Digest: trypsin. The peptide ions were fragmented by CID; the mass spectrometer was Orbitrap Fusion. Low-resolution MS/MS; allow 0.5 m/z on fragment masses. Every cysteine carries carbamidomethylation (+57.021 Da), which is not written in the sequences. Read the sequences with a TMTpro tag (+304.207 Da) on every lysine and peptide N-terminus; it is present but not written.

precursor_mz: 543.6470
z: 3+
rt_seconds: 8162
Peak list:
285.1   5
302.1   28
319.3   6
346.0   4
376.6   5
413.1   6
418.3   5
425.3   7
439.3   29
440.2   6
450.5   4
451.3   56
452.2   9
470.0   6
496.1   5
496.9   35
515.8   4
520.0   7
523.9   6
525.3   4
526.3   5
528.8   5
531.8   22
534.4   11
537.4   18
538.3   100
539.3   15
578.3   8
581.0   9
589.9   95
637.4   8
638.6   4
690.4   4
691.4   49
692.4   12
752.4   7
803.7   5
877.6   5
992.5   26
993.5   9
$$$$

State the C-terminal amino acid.
Lysine, symbol K.

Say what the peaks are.
451.3 y1, 538.3 y2, 637.4 y3, 319.3 y3^2, 752.4 y4, 376.6 y4^2, 470.0 y5^2, 526.3 y6^2, 418.3 b1, 578.3 b2, 691.4 b3, 877.6 b4, 439.3 b4^2, 992.5 b5, 496.9 b5^2, 589.9 b7^2, 537.4 b6-H2O^2, 581.0 b7-H2O^2, 452.2 y1 M+1, 539.3 y2 M+1, 638.6 y3 M+1, 692.4 b3 M+1, 993.5 b5 M+1

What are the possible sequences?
{"ICIWDVSK": "secure, 99%"}

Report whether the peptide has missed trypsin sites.
Missed sites: 0.